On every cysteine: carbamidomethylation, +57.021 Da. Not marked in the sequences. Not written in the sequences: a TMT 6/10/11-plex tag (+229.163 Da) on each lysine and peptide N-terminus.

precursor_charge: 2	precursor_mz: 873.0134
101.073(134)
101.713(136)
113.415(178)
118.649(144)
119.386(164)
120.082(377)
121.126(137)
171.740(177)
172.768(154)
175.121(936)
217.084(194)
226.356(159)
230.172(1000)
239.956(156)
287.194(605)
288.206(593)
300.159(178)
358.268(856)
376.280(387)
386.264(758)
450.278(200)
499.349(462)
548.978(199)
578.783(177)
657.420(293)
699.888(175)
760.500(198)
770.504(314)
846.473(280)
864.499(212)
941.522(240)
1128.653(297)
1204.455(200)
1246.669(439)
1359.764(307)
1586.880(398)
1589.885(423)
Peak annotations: 175.121 -> y1, 288.206 -> y2, 846.473 -> y7, 1246.669 -> y11, 1359.764 -> y12, 287.194 -> b1, 386.264 -> b2, 499.349 -> b3, 657.420 -> b5, 770.504 -> b6, 1128.653 -> b9, 358.268 -> a2, 864.499 -> precursor-NH3 2+, 217.084 -> internal-SE, 300.159 -> internal-GLE, 101.073 -> imm(Q), 230.172 -> cleaved tag
Peptide: GVITGLETQLSELR - 99%
Chemical formula: C73[13C]4H134N19[15N]O25; Theoretical neutral mass: 1743.9934 Da; Precursor mass error: +10.8 ppm; Share of listed intensity explained: 64%; Bonds covered: 9 of 13; Neutral mass: 1744.012 Da; Cleavage: one end was not made by the enzyme

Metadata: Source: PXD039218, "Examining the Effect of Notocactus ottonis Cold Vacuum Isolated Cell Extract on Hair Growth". Skin proteins extracted, FASP trypsin digestion, TMT 10-plex labelling, basic pH reversed-phase stage-tip fractionation into 12 fractions, LC-MS/MS on Q Exactive. Proteolysis was carried out with trypsin. Spectra were recorded on Q Exactive using HCD fragmentation.